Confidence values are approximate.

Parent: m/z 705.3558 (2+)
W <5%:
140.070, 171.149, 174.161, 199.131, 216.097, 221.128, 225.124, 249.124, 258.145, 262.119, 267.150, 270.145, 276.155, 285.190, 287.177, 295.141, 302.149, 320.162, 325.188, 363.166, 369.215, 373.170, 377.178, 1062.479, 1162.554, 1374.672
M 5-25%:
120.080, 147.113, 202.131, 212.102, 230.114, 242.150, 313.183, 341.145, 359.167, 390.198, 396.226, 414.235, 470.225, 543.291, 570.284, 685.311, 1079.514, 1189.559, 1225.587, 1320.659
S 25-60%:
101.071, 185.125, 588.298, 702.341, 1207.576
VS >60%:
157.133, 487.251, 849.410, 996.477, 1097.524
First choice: ALQTFFNTPNEK
Confidence in the match: 0.99
Mods: none | Formula: C64H96N16O20 | Precursor error: -1.2 ppm | Explained intensity: 86% | Bond coverage: 10 of 11 | Neutral mass: 1408.697 Da | Specificity: one end was not made by the enzyme | Order taken from the database: A1-L2
Peak identities: [(101.071, "imm. Q"), (120.080, "imm. F"), (147.113, "y1"), (157.133, "a2"), (212.102, "internal PN"), (216.097, "internal NT"), (221.128, "internal TF-CO"), (230.114, "internal QT"), (242.150, "internal LQ"), (249.124, "internal TF"), (258.145, "y2-H2O"), (262.119, "internal FN"), (267.150, "internal FF-CO"), (276.155, "y2"), (285.190, "a3"), (295.141, "internal FF"), (341.145, "internal PNE"), (363.166, "internal FNT"), (373.170, "y3-NH3"), (390.198, "y3"), (396.226, "b4-H2O"), (414.235, "b4"), (470.225, "y4-NH3"), (487.251, "y4"), (543.291, "b5-H2O"), (570.284, "y5-H2O"), (588.298, "y5"), (685.311, "y6-NH3"), (702.341, "y6"), (849.410, "y7"), (996.477, "y8"), (1079.514, "y9-H2O"), (1097.524, "y9"), (1207.576, "y10-H2O"), (1225.587, "y10"), (1320.659, "y11-H2O")]

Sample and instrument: The sample was digested using trypsin.